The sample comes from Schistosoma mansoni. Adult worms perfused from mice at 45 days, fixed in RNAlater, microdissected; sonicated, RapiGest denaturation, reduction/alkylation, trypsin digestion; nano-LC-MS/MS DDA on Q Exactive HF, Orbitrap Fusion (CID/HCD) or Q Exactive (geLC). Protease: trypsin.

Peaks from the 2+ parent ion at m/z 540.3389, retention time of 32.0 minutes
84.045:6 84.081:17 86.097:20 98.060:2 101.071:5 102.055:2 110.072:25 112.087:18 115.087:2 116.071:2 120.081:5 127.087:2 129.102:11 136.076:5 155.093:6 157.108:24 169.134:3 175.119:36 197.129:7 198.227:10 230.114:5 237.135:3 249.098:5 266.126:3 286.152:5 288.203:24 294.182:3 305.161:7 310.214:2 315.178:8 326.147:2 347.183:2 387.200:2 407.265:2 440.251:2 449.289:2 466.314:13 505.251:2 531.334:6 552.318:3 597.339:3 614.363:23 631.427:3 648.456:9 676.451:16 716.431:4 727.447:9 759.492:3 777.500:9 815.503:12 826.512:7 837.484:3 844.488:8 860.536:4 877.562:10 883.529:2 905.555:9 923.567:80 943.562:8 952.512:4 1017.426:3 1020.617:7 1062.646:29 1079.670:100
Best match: RPVLPITQR [confident]
Modified residues: none | Mass error: +2.0 ppm | Share of listed intensity explained: 63% | Backbone bonds with an ion: 7 of 8 | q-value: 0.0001 | Observed mass: 1078.663 Da | Order not shown by the fragments: P5-I6
Assigned peaks:
175.119: y1
614.363: y5
727.447: y6
826.512: y7
923.567: y8
466.314: b4
676.451: b6
777.500: b7
905.555: b8
157.108: y1-H2O
286.152: y2-NH3
387.200: y3-NH3
597.339: y5-NH3
237.135: b2-NH3
449.289: b4-NH3
759.492: b7-H2O
648.456: a6
877.562: a8
531.334: parent-H2O++
1079.670: parent
310.214: int(PVL)
407.265: int(PVLP)
440.251: int(PITQ)
84.045: immonium Q-NH3
86.097: immonium L/I
101.071: immonium Q
112.087: immonium R-NH3